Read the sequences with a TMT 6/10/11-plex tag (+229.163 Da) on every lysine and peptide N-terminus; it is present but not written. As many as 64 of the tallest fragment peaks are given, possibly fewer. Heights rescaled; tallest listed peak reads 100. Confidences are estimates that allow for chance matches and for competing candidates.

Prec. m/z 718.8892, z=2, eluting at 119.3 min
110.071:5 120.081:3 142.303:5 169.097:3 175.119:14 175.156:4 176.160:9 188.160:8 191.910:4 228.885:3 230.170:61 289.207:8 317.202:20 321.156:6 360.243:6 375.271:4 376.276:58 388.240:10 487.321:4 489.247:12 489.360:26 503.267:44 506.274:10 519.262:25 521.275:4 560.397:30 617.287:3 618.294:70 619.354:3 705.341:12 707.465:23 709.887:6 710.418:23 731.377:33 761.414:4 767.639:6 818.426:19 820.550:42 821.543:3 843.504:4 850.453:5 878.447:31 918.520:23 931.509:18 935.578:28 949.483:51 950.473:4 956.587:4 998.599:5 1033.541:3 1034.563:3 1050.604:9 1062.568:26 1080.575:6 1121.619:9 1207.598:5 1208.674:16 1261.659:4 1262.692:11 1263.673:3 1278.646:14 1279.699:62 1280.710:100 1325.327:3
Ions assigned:
y1 +R: 175.119
y4 +PAY: 506.274
y5 +L: 619.354
y7 +WL: 918.520
y8 +D: 1033.541
b1 +S: 317.202
b3 +SD: 519.262
b4 +W: 705.341
b5 +L: 818.426
b6 +L: 931.509
y2-NH3: 321.156
y4-NH3: 489.247
a1: 289.207
prec-H2O++: 709.887
cleaved tag: 230.170
Best candidate: SSDWLLPAYR (confidence 0.99)
Theoretical neutral mass: 1435.7663 Da
Mass error: -1.7 ppm
Matched intensity: 22%
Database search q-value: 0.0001
Taxon: Lacticaseibacillus rhamnosus
Precursor neutral mass: 1435.764 Da
Residues whose order the peaks leave open: P7-Y9
Likely also present: SADDLFAIK, 2+, precursor 719.42. Ions: y1 376.276, b2 388.240, y2 489.360, b3 503.267, y3 560.397, b4 618.294, y4 707.465, b5 731.377, y5 820.550, b6 878.447, y6 935.578, b7 949.483, y7 1050.604, b8 1062.568

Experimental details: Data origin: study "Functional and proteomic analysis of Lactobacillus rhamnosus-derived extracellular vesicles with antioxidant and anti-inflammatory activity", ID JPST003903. Sample: Lacticaseibacillus rhamnosus. Sample conditions: strain: BS-Pro-8 (KCTC 15876BP); material: bacterial vesicles (extracellular vesicles and cell-derived vesicles, pooled); method: TMT 6-plex, nano-LC C18, Orbitrap Exploris 480; tmt channels: extracellular vesicles and cell-derived vesicles. Digestion was done with trypsin. Fragmentation | HCD.